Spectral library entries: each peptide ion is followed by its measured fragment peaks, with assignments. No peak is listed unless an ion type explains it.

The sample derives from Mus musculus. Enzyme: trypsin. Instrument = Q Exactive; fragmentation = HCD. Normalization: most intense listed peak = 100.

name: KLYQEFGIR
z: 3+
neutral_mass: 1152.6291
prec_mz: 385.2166
MZ: [84.04,84.08,86.10,101.07,101.11,102.05,120.08,136.08,143.12,158.09,171.11,175.12,224.17,242.18,258.11,271.18,288.20,292.13,328.20,345.22,377.25,387.24,405.25,421.17,475.27,492.29,516.28,533.31,603.32,621.33,645.32,662.35]
i: [47,35,27,5,3,24,100,32,18,10,5,40,5,6,3,4,9,7,4,78,3,7,10,5,3,32,9,4,6,7,7,5]
ann: ["immonium E-H2O","immonium K-NH3","immonium L/I","immonium Q","a1","immonium E","immonium F","immonium Y","GI-CO internal","y1-NH3","GI internal","y1","b2-H2O","b2","QE internal","y2-NH3","y2","YQ internal","y3-NH3","y3","a3","b3-H2O","b3","YQE internal","y4-NH3","y4","b4-NH3","b4","y5-H2O","y5","b5-NH3","b5"]
ID confidence: 0.99